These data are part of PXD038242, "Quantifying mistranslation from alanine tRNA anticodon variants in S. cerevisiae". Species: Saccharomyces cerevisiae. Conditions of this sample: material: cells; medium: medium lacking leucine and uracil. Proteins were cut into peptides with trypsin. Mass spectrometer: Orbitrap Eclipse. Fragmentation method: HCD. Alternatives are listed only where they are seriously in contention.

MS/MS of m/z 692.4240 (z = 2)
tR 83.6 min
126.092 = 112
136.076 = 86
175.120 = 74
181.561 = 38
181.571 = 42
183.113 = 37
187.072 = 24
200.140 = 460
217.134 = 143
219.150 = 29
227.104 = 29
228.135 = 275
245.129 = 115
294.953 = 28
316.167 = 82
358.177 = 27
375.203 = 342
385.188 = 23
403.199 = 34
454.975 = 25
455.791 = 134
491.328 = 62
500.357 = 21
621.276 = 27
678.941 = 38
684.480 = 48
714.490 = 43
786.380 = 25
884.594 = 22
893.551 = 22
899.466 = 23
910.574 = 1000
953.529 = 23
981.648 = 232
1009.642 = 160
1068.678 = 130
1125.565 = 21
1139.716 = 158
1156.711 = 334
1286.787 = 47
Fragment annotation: {"imm(K(ac)-NH3)": 126.09, "y1": 175.12, "a2": 200.14, "int. PE": 227.10, "b2": 228.14, "b3-NH3": 358.18, "b3": 375.20, "y7 2+": 455.79, "y5": 684.48, "y7-NH3": 893.55, "y7": 910.57, "y8": 1009.64, "y9": 1156.71}
Ranking:
  NIFVPELK(ac)IIR (firm, 99%)
Modifications: acetylation on K8
Error: +3.5 ppm
Intensity explained: 66%
Bonds covered: 5 of 10
From protein: ISWI one complex protein 2 (IOC2, Q12072)
Measured neutral mass: 1382.833 Da